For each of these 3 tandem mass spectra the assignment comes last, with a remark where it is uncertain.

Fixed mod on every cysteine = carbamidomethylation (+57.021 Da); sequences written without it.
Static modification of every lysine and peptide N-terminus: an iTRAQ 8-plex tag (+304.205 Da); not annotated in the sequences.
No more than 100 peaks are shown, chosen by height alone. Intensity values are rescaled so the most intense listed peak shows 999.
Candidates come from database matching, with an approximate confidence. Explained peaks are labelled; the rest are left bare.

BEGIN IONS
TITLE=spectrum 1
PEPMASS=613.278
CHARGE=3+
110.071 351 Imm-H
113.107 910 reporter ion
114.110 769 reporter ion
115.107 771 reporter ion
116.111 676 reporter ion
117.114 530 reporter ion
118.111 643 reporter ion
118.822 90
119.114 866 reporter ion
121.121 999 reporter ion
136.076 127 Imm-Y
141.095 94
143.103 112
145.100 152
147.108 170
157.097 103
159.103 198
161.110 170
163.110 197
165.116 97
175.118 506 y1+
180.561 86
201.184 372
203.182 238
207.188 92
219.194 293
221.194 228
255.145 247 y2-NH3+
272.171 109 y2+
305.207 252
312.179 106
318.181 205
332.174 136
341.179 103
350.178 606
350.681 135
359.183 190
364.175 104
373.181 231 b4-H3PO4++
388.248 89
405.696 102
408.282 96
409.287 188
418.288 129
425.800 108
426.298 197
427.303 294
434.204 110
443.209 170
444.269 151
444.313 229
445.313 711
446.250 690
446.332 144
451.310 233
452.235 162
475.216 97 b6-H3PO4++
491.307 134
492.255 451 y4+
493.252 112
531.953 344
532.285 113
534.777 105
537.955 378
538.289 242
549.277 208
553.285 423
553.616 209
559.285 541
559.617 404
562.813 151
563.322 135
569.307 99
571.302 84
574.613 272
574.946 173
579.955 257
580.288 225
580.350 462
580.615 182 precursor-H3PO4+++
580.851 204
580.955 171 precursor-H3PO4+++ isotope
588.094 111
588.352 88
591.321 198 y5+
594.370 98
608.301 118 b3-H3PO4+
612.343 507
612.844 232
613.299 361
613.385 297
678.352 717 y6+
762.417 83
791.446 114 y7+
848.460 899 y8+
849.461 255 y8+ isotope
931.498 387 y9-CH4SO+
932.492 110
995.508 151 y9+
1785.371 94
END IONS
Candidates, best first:
  M(+15.99)S(+79.97)SHM(+15.99)GLSVGYPR - 60%
  M(+15.99)SS(+79.97)HM(+15.99)GLSVGYPR - 35%
The fragments leave the site open.
Precursor neutral mass: 1836.812 Da

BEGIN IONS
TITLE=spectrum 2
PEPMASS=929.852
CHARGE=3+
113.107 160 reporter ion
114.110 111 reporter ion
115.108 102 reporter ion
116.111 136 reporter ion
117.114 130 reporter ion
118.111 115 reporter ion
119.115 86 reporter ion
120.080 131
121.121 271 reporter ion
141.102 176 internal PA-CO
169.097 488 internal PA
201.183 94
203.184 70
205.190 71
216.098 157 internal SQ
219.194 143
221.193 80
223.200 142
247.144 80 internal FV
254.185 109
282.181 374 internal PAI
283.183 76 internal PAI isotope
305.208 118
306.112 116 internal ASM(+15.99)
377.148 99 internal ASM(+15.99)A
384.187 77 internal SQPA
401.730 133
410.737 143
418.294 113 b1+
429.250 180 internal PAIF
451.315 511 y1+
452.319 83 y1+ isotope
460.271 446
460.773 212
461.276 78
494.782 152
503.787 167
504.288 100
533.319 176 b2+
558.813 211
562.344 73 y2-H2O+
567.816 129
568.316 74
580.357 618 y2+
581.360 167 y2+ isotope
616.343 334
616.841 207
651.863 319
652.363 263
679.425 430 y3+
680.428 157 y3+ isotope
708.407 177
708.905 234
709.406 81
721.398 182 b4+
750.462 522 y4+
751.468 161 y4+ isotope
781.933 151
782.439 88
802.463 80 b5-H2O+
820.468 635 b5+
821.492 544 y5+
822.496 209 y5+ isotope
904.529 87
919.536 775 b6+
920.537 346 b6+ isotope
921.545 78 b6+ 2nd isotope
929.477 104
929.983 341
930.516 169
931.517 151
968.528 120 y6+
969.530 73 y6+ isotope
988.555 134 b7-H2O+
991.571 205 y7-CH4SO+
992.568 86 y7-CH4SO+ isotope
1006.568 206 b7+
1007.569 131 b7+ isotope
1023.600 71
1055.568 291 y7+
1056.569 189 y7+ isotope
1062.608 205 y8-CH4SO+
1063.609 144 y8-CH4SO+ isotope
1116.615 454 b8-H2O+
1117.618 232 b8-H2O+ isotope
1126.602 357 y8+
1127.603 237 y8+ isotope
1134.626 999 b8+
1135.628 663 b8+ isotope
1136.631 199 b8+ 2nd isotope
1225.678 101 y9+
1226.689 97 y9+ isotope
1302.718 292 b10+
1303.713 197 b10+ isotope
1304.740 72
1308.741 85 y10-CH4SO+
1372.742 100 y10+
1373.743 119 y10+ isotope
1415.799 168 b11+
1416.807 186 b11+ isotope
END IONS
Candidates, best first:
  LDSTVVSQPAIFVASM(+15.99)AAVEK - 99%
Precursor neutral mass: 2786.534 Da

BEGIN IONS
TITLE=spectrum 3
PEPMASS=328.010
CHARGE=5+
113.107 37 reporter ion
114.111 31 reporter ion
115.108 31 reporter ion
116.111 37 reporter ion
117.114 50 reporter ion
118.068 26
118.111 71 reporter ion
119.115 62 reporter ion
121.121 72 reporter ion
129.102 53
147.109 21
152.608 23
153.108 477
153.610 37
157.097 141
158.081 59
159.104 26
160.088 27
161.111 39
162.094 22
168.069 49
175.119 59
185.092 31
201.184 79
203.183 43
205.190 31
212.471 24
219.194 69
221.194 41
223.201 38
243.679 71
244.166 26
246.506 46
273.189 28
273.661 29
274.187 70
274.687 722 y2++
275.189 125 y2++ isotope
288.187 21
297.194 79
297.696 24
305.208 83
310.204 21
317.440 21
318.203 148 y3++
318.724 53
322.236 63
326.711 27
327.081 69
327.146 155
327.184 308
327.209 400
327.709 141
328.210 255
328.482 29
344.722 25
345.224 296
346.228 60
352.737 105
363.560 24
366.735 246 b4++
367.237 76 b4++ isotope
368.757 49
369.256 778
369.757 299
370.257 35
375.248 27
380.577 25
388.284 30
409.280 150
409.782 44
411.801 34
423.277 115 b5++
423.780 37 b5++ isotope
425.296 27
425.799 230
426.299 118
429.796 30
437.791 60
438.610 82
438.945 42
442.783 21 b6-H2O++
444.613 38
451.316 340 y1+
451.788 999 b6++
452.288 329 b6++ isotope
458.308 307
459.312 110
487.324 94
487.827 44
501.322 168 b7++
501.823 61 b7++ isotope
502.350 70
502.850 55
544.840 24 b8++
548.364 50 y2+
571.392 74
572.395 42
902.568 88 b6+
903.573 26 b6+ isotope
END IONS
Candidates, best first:
  IRGTIGVSPK - 99%
Precursor neutral mass: 1635.014 Da

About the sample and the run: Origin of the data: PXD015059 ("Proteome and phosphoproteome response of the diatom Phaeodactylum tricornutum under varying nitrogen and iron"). The analysed material came from Phaeodactylum tricornutum. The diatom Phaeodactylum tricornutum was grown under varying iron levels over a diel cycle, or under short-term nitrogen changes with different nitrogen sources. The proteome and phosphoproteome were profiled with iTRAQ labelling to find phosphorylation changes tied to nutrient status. Cleavage enzyme: trypsin. Instrument | LTQ Orbitrap Velos.